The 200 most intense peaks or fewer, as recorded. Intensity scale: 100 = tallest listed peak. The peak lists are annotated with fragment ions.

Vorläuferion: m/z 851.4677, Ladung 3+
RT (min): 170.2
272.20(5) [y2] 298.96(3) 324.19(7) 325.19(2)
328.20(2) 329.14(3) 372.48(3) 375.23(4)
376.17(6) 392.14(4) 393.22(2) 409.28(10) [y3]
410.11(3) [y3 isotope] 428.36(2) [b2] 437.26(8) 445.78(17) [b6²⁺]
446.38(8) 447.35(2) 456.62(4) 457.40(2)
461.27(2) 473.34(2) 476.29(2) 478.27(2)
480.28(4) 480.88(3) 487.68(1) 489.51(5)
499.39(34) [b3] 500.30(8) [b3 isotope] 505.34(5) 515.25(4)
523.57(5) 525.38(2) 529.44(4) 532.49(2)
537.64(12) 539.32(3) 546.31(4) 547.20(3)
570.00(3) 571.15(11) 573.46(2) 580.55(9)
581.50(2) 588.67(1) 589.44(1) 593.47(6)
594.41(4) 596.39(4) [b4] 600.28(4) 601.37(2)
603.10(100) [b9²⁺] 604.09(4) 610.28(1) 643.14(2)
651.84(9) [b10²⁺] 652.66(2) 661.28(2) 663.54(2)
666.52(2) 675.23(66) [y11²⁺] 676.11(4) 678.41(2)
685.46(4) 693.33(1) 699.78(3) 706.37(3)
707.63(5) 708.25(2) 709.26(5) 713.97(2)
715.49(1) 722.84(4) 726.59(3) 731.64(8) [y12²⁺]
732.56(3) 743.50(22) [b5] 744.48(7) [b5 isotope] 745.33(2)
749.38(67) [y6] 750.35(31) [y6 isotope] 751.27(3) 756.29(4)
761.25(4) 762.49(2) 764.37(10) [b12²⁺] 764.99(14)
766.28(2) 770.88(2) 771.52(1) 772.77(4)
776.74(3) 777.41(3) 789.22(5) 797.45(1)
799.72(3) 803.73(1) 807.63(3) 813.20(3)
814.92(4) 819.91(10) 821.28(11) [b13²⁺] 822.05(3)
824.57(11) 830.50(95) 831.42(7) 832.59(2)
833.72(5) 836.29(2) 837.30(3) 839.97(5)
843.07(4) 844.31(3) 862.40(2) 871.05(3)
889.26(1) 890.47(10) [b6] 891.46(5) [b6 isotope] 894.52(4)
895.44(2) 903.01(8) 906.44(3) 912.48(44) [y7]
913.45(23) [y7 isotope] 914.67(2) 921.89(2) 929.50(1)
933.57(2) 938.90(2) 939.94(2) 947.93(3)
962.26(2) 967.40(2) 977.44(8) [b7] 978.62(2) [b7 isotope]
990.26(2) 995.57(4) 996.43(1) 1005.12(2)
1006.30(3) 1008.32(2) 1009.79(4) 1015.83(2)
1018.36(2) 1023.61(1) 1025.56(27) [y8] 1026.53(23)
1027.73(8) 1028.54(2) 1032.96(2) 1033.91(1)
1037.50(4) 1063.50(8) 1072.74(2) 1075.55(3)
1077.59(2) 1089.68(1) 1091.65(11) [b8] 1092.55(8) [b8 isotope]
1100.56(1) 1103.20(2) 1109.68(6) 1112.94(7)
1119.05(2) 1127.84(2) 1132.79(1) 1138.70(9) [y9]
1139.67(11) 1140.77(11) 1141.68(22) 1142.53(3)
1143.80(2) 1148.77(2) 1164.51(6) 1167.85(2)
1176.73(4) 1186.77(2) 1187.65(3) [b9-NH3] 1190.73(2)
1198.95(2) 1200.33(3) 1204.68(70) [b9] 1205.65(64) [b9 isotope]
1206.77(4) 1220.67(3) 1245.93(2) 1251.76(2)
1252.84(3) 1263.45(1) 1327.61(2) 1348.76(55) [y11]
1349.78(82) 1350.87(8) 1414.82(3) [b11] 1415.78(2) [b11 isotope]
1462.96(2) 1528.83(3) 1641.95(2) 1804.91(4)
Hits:
  (+229.16)-VVAPFM(+15.99)SNIPLLLYPQDHPR, probability 0.99
Modified residues: a TMT 6/10/11-plex tag on the N-terminus and oxidation on M6; Theoretical neutral mass: 2551.3824 Da; Error: -0.4 ppm; Intensity explained: 50%; Backbone bonds with an ion: 15 of 19; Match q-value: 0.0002; From protein: Prosaposin (Psap, Q61207); Protein positions: 166-185; Taxon: Mus musculus; Residues the ladder does not order: V1-V2, P15-D17, P19-R20

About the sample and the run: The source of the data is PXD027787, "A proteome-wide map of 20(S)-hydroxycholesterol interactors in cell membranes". The sample was obtained from Mus musculus. A biotinylated, photoreactive chemoproteomics probe mimicking the osteogenic oxysterol 20(S)-hydroxycholesterol was used to map its protein interactors in membranes of living mouse fibroblasts. Probe pulldowns with competition by 20(S)-hydroxycholesterol and related sterols were quantified by TMT multiplexing or label-free analysis. Sample conditions: strain: NIH3T3; material: cell lysate; extract: biotinylated 20(S)-hydroxycholesterol probe pulldown; method: TMT6plex labelling, real-time search. Cleaved with trypsin. Ions fragmented via CID. The fragment scans are low resolution (about ±0.5 m/z).